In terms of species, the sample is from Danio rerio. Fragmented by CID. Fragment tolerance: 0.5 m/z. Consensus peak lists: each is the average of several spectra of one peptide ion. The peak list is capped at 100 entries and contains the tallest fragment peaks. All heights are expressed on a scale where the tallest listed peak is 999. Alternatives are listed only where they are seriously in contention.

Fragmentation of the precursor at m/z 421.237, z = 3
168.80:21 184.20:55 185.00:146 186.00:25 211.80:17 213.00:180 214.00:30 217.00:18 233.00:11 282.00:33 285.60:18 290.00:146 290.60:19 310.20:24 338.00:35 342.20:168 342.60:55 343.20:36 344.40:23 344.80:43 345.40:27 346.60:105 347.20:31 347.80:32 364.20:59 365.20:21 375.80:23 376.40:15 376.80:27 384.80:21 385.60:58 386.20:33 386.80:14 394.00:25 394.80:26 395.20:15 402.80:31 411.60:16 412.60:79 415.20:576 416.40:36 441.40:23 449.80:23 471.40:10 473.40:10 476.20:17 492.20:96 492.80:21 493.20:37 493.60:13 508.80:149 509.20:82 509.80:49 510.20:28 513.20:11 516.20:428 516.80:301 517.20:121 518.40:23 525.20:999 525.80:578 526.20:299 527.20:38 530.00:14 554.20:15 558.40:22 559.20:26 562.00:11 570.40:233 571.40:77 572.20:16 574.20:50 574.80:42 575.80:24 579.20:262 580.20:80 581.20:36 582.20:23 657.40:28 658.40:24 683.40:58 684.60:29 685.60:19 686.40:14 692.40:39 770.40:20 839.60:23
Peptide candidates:
#1 VIPLFLSQC(cam)GK (99%)
Modified residues: carbamidomethylation on C9
Theoretical neutral mass: 1260.6900 Da
Bonds covered: 6 of 10
Stretches of unproven order: V1-I2, L4-F5, C9-K11
Labelled peaks:
213.00  b(2)
290.00  y(5)++
310.20  b(3)
342.20  b(6)++
346.60  y(6)++
364.20  y(3)
365.20  y(3) isotope
415.20  prec-H2O+++
492.20  y(4)
516.20  y(9)-H2O++
525.20  y(9)++
570.40  b(5)
571.40  b(5) isotope
579.20  y(5)
580.20  y(5) isotope
683.40  b(6)
684.60  b(6) isotope
692.40  y(6)
770.40  b(7)